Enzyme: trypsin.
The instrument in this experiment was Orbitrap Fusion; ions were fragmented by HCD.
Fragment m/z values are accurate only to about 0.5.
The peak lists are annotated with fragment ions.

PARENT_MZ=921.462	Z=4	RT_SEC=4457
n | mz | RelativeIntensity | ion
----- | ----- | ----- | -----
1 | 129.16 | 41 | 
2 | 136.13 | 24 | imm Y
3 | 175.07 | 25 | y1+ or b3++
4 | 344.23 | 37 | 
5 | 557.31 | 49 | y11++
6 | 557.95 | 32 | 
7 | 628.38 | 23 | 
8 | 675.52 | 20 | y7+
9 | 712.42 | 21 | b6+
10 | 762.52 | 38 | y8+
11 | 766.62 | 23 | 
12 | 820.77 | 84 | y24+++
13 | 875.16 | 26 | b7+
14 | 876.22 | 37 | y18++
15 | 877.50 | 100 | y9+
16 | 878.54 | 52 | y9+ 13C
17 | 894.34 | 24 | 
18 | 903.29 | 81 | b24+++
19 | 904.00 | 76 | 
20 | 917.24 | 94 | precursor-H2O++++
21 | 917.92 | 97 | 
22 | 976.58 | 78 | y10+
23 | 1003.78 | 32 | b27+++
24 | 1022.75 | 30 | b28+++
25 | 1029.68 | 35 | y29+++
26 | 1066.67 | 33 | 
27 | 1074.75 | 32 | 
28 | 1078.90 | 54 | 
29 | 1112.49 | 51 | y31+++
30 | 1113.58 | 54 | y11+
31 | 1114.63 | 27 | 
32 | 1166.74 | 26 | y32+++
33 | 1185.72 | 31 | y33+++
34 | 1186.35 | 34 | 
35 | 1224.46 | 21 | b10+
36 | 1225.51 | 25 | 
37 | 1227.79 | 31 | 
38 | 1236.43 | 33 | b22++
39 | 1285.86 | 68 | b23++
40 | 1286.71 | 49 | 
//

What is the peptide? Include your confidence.
KGYTFDYAYDWVGRPIPTPVGSVHVDSGASAITR
Confidence: firm, 99%
Competing matches: n/a

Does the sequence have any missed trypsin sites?
Number missed: 1, directly after K1.